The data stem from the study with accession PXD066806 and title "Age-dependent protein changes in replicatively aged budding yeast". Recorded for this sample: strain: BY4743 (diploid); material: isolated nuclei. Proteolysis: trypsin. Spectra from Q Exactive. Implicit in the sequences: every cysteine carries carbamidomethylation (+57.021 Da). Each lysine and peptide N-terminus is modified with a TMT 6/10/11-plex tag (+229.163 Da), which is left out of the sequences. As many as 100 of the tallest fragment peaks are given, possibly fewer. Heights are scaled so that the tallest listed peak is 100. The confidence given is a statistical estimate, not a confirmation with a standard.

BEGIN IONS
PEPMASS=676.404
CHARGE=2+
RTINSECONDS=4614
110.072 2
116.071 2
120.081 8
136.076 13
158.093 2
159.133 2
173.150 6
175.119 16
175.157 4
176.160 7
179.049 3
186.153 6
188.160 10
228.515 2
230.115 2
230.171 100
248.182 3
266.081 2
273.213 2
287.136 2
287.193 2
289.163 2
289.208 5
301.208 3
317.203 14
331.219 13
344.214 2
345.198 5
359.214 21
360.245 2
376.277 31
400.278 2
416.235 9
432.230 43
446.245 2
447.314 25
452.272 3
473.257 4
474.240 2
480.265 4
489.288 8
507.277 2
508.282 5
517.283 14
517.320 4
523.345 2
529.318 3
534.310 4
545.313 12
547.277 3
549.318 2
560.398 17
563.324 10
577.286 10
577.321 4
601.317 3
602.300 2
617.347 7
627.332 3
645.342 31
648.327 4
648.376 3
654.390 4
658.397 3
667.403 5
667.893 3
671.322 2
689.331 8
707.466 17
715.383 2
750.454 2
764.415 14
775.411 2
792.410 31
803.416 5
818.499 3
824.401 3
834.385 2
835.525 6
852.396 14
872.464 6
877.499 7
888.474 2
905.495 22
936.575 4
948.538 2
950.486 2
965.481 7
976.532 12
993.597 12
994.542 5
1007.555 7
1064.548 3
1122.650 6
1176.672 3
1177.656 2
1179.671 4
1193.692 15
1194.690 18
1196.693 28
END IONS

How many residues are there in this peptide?
Number of residues: 8.

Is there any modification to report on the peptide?
Modifications to report: none.

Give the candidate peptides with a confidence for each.
EGTQFLAK, confident, 99%

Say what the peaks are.
Imm-F (120.081), whole tag (230.171), int GTQ (287.136), a1 (331.219), b1 (359.214), y1 (376.277), b2 (416.235), y2 (447.314), a3 (489.288), b3 (517.283), y3 (560.398), a4 (617.347), b4-H2O (627.332), b4 (645.342), p-H2O++ (667.403), p-NH3++ (667.893), y4 (707.466), a5 (764.415), b5 (792.410), y5-NH3 (818.499), y5 (835.525), a6 (877.499), b6-NH3 (888.474), b6 (905.495), y6 (936.575), a7 (948.538), b7 (976.532), y7 (993.597)

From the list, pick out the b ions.
b1, b2, b3, b4, b5, b6 and b7.

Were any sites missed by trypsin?
Zero.

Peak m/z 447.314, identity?
The signal at m/z 447.314 corresponds to y2, namely the last 2 residues (AK), charge 1+.

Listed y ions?
y1, y2, y3, y4, y5, y6 and y7.